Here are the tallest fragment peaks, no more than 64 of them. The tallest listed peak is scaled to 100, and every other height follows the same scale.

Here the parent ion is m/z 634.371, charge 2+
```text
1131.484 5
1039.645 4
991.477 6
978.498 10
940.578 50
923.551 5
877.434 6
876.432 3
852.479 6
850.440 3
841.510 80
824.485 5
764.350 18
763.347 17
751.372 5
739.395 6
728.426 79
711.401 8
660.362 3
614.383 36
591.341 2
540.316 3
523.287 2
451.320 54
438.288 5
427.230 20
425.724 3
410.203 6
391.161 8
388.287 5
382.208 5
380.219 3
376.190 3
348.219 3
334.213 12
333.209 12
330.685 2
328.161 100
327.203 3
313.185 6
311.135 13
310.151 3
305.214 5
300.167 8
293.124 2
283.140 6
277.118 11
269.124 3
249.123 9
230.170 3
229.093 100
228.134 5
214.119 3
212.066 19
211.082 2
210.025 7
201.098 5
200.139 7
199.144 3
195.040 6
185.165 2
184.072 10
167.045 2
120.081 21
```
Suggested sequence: NNVVINYK(tmtpro) [near certain, 99%]
Calculated mass: 1266.7257 Da
Matched intensity: 73%
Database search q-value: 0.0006
Protein: Pre-mRNA-processing-splicing factor 8 (Prpf8, Q99PV0)
Residues: 1013-1020
Taxon: Mus musculus
Explained peaks:
```text
1131.484 5 (?)
1039.645 4 (y6)
991.477 6 (?)
978.498 10 (?)
940.578 50 (y5)
923.551 5 (y5-NH3)
877.434 6 (?)
876.432 3 (?)
852.479 6 (?)
850.440 3 (?)
841.510 80 (y4)
824.485 5 (y4-NH3)
764.350 18 (?)
763.347 17 (?)
751.372 5 (?)
739.395 6 (?)
728.426 79 (y3)
711.401 8 (y3-NH3)
660.362 3 (?)
614.383 36 (y2)
591.341 2 (?)
540.316 3 (b5)
523.287 2 (b5-NH3)
451.320 54 (y1)
438.288 5 (?)
427.230 20 (b4)
425.724 3 (?)
410.203 6 (b4-NH3)
391.161 8 (?)
388.287 5 (?)
382.208 5 (?)
380.219 3 (?)
376.190 3 (?)
348.219 3 (?)
334.213 12 (?)
333.209 12 (?)
330.685 2 (?)
328.161 100 (b3)
327.203 3 (int(VIN))
313.185 6 (int(NVV))
311.135 13 (b3-NH3)
310.151 3 (b3-H2O)
305.214 5 (whole tag)
300.167 8 (a3)
293.124 2 (?)
283.140 6 (?)
277.118 11 (?)
269.124 3 (?)
249.123 9 (?)
230.170 3 (?)
229.093 100 (b2)
228.134 5 (int(IN))
214.119 3 (int(NV))
212.066 19 (b2-NH3)
211.082 2 (b2-H2O)
210.025 7 (?)
201.098 5 (a2)
200.139 7 (int(IN-CO))
199.144 3 (int(VV))
195.040 6 (?)
185.165 2 (?)
184.072 10 (?)
167.045 2 (?)
120.081 21 (?)
```

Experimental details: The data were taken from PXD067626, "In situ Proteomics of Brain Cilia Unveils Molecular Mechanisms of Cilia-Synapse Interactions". Sampled organism(s): Mus musculus. The sample: extract: streptavidin-enriched biotinylated proteins; fraction: fraction 4. Cleaved with trypsin. Fragmentation | HCD.